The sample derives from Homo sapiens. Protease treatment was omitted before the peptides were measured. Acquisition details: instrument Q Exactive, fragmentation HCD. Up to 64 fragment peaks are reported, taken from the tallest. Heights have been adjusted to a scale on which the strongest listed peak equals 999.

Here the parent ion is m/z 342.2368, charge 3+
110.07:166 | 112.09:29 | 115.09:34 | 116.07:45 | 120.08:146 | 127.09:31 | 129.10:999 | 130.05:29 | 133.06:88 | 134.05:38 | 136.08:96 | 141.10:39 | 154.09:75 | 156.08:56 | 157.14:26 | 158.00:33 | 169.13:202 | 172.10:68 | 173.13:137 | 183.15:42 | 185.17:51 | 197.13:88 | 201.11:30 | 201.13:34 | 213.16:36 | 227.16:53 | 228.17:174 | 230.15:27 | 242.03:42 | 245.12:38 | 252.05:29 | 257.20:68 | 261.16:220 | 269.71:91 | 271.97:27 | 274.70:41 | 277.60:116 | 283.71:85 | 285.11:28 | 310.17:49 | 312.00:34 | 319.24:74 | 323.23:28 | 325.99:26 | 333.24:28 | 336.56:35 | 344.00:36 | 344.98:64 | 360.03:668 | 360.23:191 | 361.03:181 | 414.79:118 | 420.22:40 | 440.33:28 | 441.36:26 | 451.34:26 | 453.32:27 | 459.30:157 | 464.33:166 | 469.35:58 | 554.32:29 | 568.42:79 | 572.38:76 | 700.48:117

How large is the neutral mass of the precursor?
Evaluating 3 × (m/z − 1.00728) gives 1023.689 Da.

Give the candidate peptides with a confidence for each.
PVKKLVVKGG
How sure: 0.99
Also possible: none close

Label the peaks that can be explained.
133.06 is y2; 169.13 is a2; 197.13 is b2; 227.16 is b4 2+; 230.15 is y5 2+; 261.16 is y3; 274.70 is b5-H2O 2+; 283.71 is b5 2+; 333.24 is b6 2+; 336.56 is p-NH3 3+; 360.23 is y4; 414.79 is y8 2+; 440.33 is KLVV internal; 453.32 is b4; 459.30 is y5; 464.33 is y9 2+; 469.35 is VKKL internal; 572.38 is y6; 700.48 is y7

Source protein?
Large ribosomal subunit protein eL22 (RPL22, P35268), residues 3 to 12.

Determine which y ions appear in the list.
y2, y3, y4, y5, y6, y7, y8 and y9.

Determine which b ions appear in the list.
b2, b4, b5 and b6.